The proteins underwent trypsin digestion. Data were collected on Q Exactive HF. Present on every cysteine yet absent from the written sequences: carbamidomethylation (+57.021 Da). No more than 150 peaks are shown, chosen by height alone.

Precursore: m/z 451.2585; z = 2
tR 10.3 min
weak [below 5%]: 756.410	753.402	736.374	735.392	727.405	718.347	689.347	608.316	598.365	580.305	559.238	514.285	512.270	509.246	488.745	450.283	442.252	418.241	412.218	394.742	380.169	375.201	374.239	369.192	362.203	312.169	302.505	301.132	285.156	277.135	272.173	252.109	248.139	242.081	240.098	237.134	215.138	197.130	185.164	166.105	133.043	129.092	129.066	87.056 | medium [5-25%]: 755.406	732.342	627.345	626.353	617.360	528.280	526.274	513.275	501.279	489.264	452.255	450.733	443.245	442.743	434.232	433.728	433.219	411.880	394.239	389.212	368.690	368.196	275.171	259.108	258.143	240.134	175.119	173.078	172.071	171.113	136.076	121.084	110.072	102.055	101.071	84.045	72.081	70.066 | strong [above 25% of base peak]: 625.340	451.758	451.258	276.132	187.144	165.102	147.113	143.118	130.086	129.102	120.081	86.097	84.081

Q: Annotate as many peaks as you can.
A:
- y1 +K, 147.11
- y2 +Q, 275.17
- y3 +V, 374.24
- y4 +D, 489.26
- y5 +K, 617.36
- y7++ +GL, 394.24
- b2 +NG, 172.07
- b3 +L, 285.16
- b5 +KD, 528.28
- b6 +V, 627.35
- b7 +Q, 755.41
- y1-H2O, 129.10
- y1-NH3, 130.09
- y2-NH3, 258.14
- a1, 87.06
- a7, 727.41
- precursor-H2O++, 442.25
- precursor-NH3++, 442.74
- precursor++, 451.26
- Imm-V, 72.08
- Imm-Q-NH3, 84.05
- Imm-K-NH3, 84.08
- Imm-L/I, 86.10
- Imm-Q, 101.07
- y7++ 13C, 394.74
- precursor-NH3++ 13C, 443.25
- precursor++ 13C, 451.76
- precursor++ 13C2, 452.26
- b7 13C, 756.41

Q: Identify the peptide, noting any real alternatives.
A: NGLKDVQK
Match confidence: secure
Likely also present: FQVHNGAK (2+), giving b2 276.13, b3 375.20, y4 389.21, y5 526.27, y6 625.34, y7 753.40